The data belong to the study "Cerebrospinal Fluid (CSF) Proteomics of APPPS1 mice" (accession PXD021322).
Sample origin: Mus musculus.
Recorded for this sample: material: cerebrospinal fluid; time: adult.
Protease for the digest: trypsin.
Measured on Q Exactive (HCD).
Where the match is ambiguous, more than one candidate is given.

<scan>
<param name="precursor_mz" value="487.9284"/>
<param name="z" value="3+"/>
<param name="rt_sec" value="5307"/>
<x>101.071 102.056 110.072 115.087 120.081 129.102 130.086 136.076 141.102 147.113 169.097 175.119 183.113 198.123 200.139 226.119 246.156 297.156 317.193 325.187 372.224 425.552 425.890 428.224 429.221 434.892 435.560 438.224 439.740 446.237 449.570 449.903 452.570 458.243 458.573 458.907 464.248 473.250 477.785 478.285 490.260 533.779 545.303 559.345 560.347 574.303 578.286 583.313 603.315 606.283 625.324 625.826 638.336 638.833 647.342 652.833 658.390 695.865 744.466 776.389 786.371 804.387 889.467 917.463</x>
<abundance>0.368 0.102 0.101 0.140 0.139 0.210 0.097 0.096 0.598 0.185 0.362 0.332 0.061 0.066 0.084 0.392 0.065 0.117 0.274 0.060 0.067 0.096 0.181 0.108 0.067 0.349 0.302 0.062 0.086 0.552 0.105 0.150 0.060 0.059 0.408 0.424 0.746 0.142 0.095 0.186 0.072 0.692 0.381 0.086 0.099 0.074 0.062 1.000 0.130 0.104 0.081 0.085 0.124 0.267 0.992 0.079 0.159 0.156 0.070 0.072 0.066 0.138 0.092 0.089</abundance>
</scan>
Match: no reliable match
Measured neutral mass: 1460.763 Da